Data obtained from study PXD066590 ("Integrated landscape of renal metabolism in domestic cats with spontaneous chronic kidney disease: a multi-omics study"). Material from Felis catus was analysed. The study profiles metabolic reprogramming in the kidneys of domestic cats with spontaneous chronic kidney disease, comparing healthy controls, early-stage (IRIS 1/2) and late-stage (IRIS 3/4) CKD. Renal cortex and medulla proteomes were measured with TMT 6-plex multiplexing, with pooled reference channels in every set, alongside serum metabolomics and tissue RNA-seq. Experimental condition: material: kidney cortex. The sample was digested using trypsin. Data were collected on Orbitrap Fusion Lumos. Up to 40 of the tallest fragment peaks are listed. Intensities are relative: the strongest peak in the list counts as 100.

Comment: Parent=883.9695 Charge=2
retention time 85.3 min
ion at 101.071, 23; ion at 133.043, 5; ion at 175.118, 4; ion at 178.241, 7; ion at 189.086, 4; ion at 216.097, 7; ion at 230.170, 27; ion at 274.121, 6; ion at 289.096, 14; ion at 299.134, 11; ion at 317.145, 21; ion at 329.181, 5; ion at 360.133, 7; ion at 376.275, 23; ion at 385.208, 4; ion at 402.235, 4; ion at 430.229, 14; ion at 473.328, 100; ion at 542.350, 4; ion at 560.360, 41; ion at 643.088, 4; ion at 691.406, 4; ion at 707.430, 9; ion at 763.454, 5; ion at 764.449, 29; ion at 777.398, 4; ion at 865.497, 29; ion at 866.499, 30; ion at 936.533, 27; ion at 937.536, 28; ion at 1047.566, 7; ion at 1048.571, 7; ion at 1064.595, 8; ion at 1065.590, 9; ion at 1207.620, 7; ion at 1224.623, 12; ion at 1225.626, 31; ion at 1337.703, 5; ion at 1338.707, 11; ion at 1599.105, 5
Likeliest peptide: TSQLLC(+57.02)QATGFSPK(+229.16) - 99%
Molecular formula: C74[13C]4H128N19[15N]O24S; Calculated mass: 1765.9236 Da; Precursor mass error: +0.5 ppm; Intensity explained: 86%; Bonds covered: 12 of 13; Source protein: Ig-like domain-containing protein (A0ABI7Y275); Protein positions: 107-120; Taxon: Felis catus
Annotation: imm Q at 101.071, imm C(cam) at 133.043, b2 at 189.086, internal SQ at 216.097, cleaved tag at 230.170, internal LC(+57.02) at 274.121, internal C(+57.02)Q at 289.096, b3-18 at 299.134, b3 at 317.145, internal SQL at 329.181, internal C(+57.02)QA at 360.133, y1 at 376.275, a4 at 402.235, b4 at 430.229, y2 at 473.328, y3-18 at 542.350, y3 at 560.360, y4 at 707.430, y5 at 764.449, y6 at 865.497, y6+i at 866.499, y7 at 936.533, y7+i at 937.536, y8-17 at 1047.566, y8-17+i at 1048.571, y8 at 1064.595, y8+i at 1065.590, y9 at 1224.623, y10 at 1337.703